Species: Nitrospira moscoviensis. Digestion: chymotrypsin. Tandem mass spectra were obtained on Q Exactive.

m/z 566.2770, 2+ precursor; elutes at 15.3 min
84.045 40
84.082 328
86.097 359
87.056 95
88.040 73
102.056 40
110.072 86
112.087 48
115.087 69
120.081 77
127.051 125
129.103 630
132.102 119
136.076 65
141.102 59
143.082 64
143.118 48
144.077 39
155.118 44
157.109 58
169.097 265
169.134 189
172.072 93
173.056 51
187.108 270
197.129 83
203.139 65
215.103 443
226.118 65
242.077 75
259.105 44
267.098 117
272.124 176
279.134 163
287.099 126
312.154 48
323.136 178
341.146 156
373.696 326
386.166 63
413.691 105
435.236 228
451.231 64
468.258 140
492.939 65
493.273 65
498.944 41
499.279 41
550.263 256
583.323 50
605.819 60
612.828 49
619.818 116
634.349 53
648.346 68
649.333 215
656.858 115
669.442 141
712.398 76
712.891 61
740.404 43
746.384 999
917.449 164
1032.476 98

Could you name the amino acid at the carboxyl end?
Y (tyrosine).

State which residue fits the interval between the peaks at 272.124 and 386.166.
Between the peaks lies a gap of 114.042, matching asparagine (N), for which the residue mass is 114.043.

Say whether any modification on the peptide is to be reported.
None.

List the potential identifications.
VDGNPVDRPY (almost certain, 99%)

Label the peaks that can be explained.
279.134 (y2 +PY); 435.236 (y3 +R); 550.263 (y4 +D); 649.333 (y5 +V); 746.384 (y6 +P); 373.696 (y6(2+)); 917.449 (y8 +GN); 1032.476 (y9 +D); 215.103 (b2 +VD); 272.124 (b3 +G); 386.166 (b4 +N); 187.108 (a2); 287.099 (int DGN); 312.154 (int PVD); 468.258 (int PVDR); 87.056 (imm(N)); 88.040 (imm(D)); 112.087 (imm(R-NH3)); 136.076 (imm(Y))

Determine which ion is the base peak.
Assignment for m/z 746.384: y6, i.e. the last 6 residues (PVDRPY), charge 1+.

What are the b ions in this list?
b2, b3 and b4.

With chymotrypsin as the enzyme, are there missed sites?
No.

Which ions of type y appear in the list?
y2, y3, y4, y5, y6, y8 and y9.